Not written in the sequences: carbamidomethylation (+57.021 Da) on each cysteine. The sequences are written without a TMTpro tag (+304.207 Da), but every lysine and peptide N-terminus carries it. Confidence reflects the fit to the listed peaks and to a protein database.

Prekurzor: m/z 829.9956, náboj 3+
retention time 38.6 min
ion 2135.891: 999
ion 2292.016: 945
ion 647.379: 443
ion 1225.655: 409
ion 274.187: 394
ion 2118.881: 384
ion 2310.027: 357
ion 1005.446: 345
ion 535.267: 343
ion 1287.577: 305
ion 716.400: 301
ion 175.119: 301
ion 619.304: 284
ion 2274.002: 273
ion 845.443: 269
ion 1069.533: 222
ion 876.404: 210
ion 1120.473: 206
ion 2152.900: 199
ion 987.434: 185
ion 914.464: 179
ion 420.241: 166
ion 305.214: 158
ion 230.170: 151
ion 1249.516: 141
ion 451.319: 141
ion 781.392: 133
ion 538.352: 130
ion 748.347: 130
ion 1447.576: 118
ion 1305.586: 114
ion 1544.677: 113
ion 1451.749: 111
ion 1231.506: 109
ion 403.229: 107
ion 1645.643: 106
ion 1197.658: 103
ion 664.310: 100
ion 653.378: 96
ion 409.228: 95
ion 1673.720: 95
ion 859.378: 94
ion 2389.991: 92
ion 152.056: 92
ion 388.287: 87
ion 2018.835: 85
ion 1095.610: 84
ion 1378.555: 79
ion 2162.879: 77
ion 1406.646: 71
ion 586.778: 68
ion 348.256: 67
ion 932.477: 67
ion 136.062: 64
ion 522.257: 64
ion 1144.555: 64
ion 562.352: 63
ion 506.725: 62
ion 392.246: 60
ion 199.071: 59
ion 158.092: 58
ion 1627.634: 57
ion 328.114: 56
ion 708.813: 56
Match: RADS(+79.97)ES(+79.97)EEDEQESEEVR (very high)
Mods: phosphorylation on S4 and phosphorylation on S6
Mass error: +0.1 ppm
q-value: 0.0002
Protein: Splicing factor C9orf78 homolog (Q3TQI7)
Organism: Mus musculus
Observed mass: 2486.965 Da
Peak assignments: 175.119 y1; 274.187 y2; 403.229 y3; 619.304 y5; 748.347 y6; 876.404 y7; 1005.446 y8; 1120.473 y9; 1249.516 y10; 1378.555 y11; 647.379 b3; 158.092 y1-NH3; 859.378 y7-NH3; 987.434 y8-H2O; 1231.506 y10-H2O; 1447.576 y12-H3PO4; 716.400 b4-H3PO4; 845.443 b5-H3PO4; 506.725 b6-H3PO4²⁺; 305.214 cleaved tag

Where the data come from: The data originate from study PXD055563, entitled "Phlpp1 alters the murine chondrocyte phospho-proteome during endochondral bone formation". Origin (species): Mus musculus. The sample: material: chondrocytes; extract: phosphopeptide enriched (Fe-NTA); fraction: 08. Enzymatic digestion was performed using trypsin. MS instrument: Orbitrap Fusion Lumos.